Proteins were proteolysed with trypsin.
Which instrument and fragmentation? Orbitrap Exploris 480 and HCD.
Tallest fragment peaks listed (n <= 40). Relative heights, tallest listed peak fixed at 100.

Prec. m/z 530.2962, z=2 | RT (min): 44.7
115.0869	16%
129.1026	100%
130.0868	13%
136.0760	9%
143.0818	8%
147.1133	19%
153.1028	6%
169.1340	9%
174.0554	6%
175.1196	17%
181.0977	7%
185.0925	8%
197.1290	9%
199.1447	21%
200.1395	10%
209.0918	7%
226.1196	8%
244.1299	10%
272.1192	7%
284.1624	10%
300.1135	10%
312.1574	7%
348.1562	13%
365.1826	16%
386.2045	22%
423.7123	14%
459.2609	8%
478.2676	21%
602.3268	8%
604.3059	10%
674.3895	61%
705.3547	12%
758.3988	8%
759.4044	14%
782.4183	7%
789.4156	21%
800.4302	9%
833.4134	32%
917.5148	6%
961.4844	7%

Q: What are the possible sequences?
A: AAKDPVLW(+31.99)K
Posterior probability: 0.90

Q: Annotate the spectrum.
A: 115.0869 [a2]; 129.1026 [y1-H2O]; 130.0868 [y1-NH3]; 143.0818 [b2]; 147.1133 [y1]; 185.0925 [b4-NH3²⁺]; 312.1574 [int. DPV]; 348.1562 [y2-NH3]; 365.1826 [y2]; 386.2045 [b4]; 459.2609 [y7²⁺]; 478.2676 [y3]; 674.3895 [y5]; 789.4156 [y6]; 917.5148 [y7]